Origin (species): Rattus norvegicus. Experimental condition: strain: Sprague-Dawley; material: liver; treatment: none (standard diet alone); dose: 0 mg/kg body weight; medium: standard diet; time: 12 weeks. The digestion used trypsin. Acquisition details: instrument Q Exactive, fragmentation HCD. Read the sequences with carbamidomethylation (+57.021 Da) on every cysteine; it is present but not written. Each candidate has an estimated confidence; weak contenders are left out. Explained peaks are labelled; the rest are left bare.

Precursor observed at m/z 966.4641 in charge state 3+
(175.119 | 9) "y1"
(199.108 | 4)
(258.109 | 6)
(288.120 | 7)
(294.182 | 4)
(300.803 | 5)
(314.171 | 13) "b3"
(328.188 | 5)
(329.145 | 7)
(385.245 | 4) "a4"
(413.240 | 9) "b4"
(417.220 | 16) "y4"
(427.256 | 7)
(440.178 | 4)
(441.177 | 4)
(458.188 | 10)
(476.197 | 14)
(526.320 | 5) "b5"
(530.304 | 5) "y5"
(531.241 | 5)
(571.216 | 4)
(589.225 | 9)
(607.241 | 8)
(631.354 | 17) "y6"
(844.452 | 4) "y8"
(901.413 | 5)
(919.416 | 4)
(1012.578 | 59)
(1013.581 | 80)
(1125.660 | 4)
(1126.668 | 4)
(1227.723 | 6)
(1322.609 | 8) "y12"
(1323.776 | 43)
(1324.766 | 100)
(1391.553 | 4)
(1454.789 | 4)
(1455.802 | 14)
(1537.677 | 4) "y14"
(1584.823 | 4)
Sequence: VVDVILGAFGACSASQGCM[Oxidation]NNVTLGNAR
Confidence: good, 90%
Mods: oxidation on M19
Formula: C119H197N37O41S3
Theoretical neutral mass: 2896.3630 Da
Mass error: +2.6 ppm
Matched intensity: 18%
Backbone bonds with an ion: 10 of 27
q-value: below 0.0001
Protein: 5-oxoprolinase (Oplah, P97608)
Protein positions: 1086-1113
Taxon: Rattus norvegicus
Precursor neutral mass: 2896.370 Da
Further peaks fit a co-eluting peptide: TSSAEMPTIPLGSAVEAIR, charge 2, m/z 965.51; its peaks: b5 476.197, b6 607.241, y10 1012.578, y11 1125.660